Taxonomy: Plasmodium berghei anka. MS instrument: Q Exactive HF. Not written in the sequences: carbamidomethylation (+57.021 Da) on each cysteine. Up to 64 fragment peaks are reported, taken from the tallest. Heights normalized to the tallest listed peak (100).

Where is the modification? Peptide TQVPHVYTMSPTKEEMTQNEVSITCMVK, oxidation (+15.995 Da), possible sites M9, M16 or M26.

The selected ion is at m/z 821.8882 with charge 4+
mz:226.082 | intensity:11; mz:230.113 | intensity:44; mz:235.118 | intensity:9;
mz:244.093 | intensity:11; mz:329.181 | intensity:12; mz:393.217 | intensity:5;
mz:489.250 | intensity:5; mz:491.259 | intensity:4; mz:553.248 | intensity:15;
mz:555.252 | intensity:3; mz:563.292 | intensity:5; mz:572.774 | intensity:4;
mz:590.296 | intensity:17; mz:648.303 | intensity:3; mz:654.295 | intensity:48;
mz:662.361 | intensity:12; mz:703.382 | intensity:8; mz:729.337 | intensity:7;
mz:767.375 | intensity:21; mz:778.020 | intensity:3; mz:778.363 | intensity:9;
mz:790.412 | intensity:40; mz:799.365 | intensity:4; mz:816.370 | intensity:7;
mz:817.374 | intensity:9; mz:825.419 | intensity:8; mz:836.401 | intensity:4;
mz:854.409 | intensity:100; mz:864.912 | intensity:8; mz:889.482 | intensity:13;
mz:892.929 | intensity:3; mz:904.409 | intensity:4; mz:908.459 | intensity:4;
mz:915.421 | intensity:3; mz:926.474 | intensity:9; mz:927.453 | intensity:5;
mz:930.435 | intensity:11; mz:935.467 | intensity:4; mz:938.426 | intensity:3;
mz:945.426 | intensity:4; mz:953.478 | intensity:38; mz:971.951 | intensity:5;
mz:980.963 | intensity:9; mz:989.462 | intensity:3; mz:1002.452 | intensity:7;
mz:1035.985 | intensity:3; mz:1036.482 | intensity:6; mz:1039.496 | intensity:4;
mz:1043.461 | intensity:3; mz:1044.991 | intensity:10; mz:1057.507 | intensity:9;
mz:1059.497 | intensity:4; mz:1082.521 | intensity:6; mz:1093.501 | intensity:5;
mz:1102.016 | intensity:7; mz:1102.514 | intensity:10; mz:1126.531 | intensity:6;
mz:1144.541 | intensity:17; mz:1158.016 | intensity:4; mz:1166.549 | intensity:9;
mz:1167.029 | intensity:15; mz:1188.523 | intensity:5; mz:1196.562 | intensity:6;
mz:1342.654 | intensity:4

The modification sits at M26, so the peptide is TQVPHVYTMSPTKEEMTQNEVSITCM[Oxidation]VK. y5 at 654.295, y7 at 854.409 and y8 at 953.478: consistent with M26, not with M16. Ion(s) y5 at 654.295, y7 at 854.409 and y8 at 953.478: match for M26, no match for M9.

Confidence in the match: near certain, 99%
Fragment annotation: internal NE-H2O 226.082; b2 230.113; internal PH 235.118; internal NE 244.093; b3 329.181; y3 393.217; y4-CH4SO 489.250; y4 553.248; b5 563.292; b10^2 572.774; y5-CH4SO 590.296; y16^3 648.303; y5 654.295; b6 662.361; y6-CH4SO 703.382; internal PHVYTM 729.337; y6 767.375; b20^3 778.020; b20^3+i 778.363; y7-CH4SO 790.412; precursor-H2O^4 817.374; b7 825.419; y7-H2O 836.401; y7 854.409; b15^2 864.912; y8-CH4SO 889.482; b8-H2O 908.459; b8 926.474; b16^2 930.435; y8-H2O 935.467; y8 953.478; y16^2 971.951; b17^2 980.963; b18-H2O^2 1035.985; b18-NH3^2 1036.482; b9-H2O 1039.496; b18^2 1044.991; b9 1057.507; y9 1082.521; b19-NH3^2 1093.501; b19^2 1102.016; b19^2+i 1102.514; b10-H2O 1126.531; b10 1144.541; b20-NH3^2 1158.016; b20^2 1166.549; y10 1196.562; b12 1342.654